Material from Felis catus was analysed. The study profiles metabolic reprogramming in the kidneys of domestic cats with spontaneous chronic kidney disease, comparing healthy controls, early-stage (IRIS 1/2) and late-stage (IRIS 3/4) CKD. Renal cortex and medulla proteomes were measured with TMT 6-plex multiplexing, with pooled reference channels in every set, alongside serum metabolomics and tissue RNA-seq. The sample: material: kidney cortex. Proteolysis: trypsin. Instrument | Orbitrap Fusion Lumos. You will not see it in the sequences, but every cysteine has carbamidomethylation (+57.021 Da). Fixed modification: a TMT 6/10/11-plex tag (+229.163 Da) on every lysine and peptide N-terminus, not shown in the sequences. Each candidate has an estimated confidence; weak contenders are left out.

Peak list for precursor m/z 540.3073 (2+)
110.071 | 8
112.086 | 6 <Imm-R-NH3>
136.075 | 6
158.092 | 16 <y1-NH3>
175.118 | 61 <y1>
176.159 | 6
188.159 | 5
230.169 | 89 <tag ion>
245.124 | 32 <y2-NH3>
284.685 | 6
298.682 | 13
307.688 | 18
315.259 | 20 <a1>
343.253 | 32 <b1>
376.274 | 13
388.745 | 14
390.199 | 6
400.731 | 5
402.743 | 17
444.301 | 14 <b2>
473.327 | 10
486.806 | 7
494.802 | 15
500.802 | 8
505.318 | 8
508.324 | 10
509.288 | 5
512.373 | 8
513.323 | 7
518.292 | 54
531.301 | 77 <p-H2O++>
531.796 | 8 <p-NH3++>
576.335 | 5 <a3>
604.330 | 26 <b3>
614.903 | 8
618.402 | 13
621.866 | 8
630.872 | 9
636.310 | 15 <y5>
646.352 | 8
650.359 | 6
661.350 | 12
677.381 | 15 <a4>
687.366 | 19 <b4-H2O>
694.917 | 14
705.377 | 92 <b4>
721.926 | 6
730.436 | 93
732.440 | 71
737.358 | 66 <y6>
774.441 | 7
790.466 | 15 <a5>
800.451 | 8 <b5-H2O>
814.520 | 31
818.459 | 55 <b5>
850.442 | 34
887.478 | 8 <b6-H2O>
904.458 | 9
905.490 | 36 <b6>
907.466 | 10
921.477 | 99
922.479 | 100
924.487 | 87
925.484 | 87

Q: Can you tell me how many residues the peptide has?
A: Residue count: 7.

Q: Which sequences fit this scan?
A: LTCTLSR
Match probability: 99%
Other possibilities: nothing close

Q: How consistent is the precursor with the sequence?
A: Theoretical m/z = 540.3077, thus error = -0.7 ppm.